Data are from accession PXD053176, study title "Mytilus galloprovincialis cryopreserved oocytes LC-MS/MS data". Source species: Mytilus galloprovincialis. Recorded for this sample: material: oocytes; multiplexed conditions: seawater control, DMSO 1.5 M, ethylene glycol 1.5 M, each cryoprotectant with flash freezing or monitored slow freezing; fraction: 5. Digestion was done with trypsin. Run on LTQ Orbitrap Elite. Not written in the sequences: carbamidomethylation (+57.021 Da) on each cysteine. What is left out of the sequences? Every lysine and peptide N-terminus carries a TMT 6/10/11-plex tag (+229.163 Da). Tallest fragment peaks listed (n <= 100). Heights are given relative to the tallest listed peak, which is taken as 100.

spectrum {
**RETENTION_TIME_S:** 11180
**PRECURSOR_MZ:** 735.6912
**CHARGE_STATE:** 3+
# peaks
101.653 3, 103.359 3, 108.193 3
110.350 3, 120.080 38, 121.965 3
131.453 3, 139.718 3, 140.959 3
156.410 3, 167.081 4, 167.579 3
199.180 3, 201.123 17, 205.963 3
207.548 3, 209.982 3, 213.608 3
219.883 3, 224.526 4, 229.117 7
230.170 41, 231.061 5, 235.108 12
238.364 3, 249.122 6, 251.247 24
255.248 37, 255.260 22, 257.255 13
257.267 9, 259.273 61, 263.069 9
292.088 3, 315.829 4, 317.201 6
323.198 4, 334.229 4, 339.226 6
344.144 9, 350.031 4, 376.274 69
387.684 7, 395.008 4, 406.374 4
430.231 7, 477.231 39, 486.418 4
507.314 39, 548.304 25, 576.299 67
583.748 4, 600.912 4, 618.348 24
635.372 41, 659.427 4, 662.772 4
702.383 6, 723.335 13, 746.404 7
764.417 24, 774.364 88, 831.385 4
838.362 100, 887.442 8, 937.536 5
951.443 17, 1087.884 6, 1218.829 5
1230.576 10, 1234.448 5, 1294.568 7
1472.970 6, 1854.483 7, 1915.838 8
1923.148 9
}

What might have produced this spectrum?
SCVM[Oxidation]DILDDFEQMK
Estimated confidence: high, 99%

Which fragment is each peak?
* 120.080 = immonium F
* 201.123 = internal-DI-CO
* 229.117 = internal-DI
* 230.170 = intact tag
* 231.061 = internal-DD
* 263.069 = internal-M[Oxidation]D
* 317.201 = b1
* 344.144 = internal-LDD
* 376.274 = y1
* 477.231 = b2
* 507.314 = y2
* 548.304 = a3
* 576.299 = b3
* 618.348 = y3-NH3
* 635.372 = y3
* 723.335 = b4
* 746.404 = y4-H2O
* 764.417 = y4
* 774.364 = b5-CH4SO
* 838.362 = b5
* 887.442 = b6-CH4SO
* 951.443 = b6
* 1230.576 = b9-CH4SO

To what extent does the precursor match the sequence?
Theoretical m/z = 735.6929, thus error = -2.3 ppm.

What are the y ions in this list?
y1, y2, y3 and y4.

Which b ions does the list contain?
b1, b2, b3, b4, b5 and b6.